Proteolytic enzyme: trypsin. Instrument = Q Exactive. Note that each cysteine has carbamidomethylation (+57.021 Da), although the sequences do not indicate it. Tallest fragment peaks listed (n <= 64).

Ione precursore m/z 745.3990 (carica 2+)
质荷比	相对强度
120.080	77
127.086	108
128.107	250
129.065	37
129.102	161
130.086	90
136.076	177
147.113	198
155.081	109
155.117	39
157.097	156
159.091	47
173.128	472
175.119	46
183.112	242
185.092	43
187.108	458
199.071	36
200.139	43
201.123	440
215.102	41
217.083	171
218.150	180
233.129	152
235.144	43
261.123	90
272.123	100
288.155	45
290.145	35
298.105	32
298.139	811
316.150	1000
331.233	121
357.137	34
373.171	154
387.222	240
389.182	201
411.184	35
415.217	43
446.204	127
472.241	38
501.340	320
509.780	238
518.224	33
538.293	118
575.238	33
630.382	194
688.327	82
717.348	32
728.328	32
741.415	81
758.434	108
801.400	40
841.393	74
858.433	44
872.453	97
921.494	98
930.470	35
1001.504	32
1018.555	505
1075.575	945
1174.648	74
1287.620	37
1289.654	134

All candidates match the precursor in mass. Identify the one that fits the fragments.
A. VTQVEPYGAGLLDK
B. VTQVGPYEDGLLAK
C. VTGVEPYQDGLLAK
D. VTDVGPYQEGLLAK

D, i.e. VTDVGPYQEGLLAK. Compare the matched b and y ions: 3 for A, 6 for B, 6 for C and 17 for D.

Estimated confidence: 99%
Labelled peaks: 127.09 = int. GP-CO; 129.10 = y1-H2O; 130.09 = y1-NH3; 136.08 = immonium Y; 147.11 = y1; 155.08 = int. GP; 157.10 = int. VG; 173.13 = a2; 183.11 = b2-H2O; 187.11 = int. DV-CO; 199.07 = int. TD-H2O; 200.14 = y2-H2O; 201.12 = b2; 215.10 = int. DV; 217.08 = int. TD; 218.15 = y2; 233.13 = int. PY-CO; 261.12 = int. PY; 272.12 = int. DVG; 288.16 = a3; 298.14 = b3-H2O; 316.15 = b3; 331.23 = y3; 373.17 = int. TDVG; 387.22 = a4; 389.18 = int. PYQ; 415.22 = b4; 446.20 = int. GPYQ; 472.24 = b5; 501.34 = y5; 509.78 = y9^2+; 518.22 = int. PYQE; 538.29 = y10^2+; 630.38 = y6; 688.33 = int. PYQEGL; 741.42 = y7-NH3; 758.43 = y7; 921.49 = y8; 1018.56 = y9; 1075.58 = y10; 1174.65 = y11; 1289.65 = y12